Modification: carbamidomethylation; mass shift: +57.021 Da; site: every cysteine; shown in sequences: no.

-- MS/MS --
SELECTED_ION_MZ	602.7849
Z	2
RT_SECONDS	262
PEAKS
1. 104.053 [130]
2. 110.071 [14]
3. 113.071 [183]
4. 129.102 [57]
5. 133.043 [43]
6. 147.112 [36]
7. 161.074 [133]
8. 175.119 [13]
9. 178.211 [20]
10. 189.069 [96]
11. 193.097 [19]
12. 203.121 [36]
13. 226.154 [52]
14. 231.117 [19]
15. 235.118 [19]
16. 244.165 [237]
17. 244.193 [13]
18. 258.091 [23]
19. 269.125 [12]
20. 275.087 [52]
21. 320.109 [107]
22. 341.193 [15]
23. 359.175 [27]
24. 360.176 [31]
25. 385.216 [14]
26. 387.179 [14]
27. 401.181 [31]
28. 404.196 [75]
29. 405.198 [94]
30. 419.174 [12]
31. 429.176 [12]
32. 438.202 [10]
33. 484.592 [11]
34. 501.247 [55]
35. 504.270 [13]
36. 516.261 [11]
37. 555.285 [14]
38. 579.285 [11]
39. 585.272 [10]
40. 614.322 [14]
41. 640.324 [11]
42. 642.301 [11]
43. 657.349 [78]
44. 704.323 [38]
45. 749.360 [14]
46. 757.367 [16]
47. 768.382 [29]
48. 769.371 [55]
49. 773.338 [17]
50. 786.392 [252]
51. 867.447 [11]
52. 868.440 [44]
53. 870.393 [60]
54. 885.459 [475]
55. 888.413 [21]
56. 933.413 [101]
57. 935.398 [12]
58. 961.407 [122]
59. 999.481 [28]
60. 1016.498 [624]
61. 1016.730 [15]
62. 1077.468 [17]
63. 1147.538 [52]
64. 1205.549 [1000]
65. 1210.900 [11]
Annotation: 147.112 y1, 244.165 y2, 404.196 y3, 501.247 y4, 657.349 y5, 786.392 y6, 885.459 y7, 1016.498 y8, 1147.538 y9, 189.069 b2, 320.109 b3, 419.174 b4, 704.323 b6, 961.407 b8, 129.102 y1-H2O, 226.154 y2-H2O, 640.324 y5-NH3, 768.382 y6-H2O, 769.371 y6-NH3, 867.447 y7-H2O, 868.440 y7-NH3, 999.481 y8-NH3, 161.074 a2, 933.413 a8, 203.121 int. MV-CO, 231.117 int. MV, 258.091 int. PC, 385.216 int. VER, 516.261 int. MVER, 104.053 Imm-M, 133.043 Imm-C(cam)
Suggested sequence: GMMVERPCPK (99%)
Modified residues: only the fixed ones; Molecular formula: C49H85N15O14S3; Precursor mass error: -0.8 ppm; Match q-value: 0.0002; Precursor neutral mass: 1203.555 Da

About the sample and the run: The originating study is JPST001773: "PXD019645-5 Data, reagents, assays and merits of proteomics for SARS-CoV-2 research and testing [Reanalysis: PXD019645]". Cleavage enzyme: trypsin. Analysis was carried out on Orbitrap Fusion Lumos.